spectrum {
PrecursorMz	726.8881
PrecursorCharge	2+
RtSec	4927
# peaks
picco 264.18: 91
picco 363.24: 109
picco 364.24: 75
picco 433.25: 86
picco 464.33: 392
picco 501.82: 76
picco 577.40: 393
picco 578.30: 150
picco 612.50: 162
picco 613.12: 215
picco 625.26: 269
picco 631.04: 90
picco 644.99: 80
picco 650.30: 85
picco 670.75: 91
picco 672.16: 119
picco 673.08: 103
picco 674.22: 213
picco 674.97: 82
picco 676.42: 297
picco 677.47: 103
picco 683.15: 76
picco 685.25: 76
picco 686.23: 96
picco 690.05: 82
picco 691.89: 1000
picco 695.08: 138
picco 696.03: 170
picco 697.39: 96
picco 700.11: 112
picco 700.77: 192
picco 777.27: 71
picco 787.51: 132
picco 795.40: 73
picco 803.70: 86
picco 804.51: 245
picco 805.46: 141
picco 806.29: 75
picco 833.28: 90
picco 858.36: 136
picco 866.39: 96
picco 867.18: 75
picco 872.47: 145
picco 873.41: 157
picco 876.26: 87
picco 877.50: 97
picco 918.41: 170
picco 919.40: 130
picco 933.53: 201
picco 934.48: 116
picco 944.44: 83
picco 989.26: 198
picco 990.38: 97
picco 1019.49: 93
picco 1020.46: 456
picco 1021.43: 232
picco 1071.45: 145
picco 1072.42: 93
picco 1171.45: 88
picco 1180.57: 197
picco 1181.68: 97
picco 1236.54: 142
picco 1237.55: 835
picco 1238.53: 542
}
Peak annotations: y2 264.18; y3 363.24; y4 464.33; y5 577.40; y6 676.42; y7 804.51; y8 933.53; y9 1020.46; y10 1180.57; y11 1237.55; y12++ 683.15; b7 777.27; b8 876.26; b9 989.26; y7-NH3 787.51; y9-H2O++ 501.82; b8-H2O 858.36; b11-H2O 1171.45; y5 M+1 578.30; y6 M+1 677.47; y7 M+1 805.46; y8 M+1 934.48; b9 M+1 990.38; y9 M+1 1021.43; y10 M+1 1181.68; y11 M+1 1238.53
Leading candidate: SQGC[Carbamidomethyl]SEQVLTVLK[Label:2H(4)]
Conf.: confident, 99%
Mods: carbamidomethylation on C4 and a SILAC label on K13
Elemental formula: C60H101[2H]4N17O22S
Calculated monoisotopic mass: 1451.7592 Da
Precursor mass error: +1.7 ppm
Cleavages seen: 11 of 12
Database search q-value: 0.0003
Source protein: DNA-dependent protein kinase catalytic subunit (PRKDC, P78527)
Location: 3290-3302
Order not fixed by the main ion series: L12-K13

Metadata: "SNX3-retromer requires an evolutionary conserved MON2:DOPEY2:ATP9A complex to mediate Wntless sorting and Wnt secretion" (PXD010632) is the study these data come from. Sample source (organism): Homo sapiens. The study identifies interaction partners of the retromer-associated sorting nexin SNX3 in human cells to understand how SNX3-retromer sorts the Wnt chaperone Wntless. GFP, GFP-SNX3 and GFP-SNX12 expressing RPE-1 cells were SILAC-labelled, immunoisolated with GFP traps, pooled and analysed together in one multiplexed LC-MS/MS dataset. Sample details: strain: RPE-1; material: cell lysate; extract: GFP nanotrap immunoprecipitation; silac channels: GFP (light), GFP-SNX3 (medium), GFP-SNX12 (heavy). For digestion, trypsin was used. Instrument: LTQ Orbitrap Velos (fragmentation by CID). Low-resolution MS/MS; allow 0.5 m/z on fragment masses.